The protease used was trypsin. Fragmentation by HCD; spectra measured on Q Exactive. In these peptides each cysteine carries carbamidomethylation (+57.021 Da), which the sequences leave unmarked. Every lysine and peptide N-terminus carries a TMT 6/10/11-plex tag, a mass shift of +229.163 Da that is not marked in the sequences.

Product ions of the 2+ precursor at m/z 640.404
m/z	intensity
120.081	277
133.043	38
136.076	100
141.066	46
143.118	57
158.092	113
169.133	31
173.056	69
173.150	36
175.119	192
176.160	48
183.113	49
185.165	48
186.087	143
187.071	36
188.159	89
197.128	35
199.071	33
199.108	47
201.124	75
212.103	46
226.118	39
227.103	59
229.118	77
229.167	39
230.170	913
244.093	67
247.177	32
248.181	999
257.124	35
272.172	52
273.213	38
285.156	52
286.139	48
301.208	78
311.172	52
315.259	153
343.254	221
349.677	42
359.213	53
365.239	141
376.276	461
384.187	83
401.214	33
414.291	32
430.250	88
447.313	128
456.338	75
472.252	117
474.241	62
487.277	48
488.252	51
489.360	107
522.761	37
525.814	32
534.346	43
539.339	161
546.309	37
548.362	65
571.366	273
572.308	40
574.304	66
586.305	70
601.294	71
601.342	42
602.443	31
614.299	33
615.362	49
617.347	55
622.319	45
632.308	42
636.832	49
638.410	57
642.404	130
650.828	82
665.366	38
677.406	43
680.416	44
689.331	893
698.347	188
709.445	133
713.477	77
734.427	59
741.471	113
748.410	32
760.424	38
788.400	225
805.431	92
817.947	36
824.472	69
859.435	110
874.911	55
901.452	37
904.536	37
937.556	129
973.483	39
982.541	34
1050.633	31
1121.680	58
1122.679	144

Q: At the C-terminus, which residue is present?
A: It is lysine (K).

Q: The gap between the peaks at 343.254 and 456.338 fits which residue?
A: Delta = 113.084; match: leucine or isoleucine (L/I) (residue mass 113.084).

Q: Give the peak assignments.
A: 136.076 is immonium Y; 230.170 is cleaved tag; 286.139 is int DAV; 315.259 is a1; 343.254 is b1; 376.276 is y1; 456.338 is b2; 539.339 is y2; 571.366 is b3; 638.410 is y3; 642.404 is b4; 709.445 is y4; 713.477 is a5; 741.471 is b5; 824.472 is y5; 904.536 is b6; 937.556 is y6

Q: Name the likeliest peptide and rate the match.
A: ILDAVYK
P(correct): 99%

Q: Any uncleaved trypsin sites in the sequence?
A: The peptide contains none.

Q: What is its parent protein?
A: Plexin-A2 (PLXNA2, O75051), residues 1532 to 1538.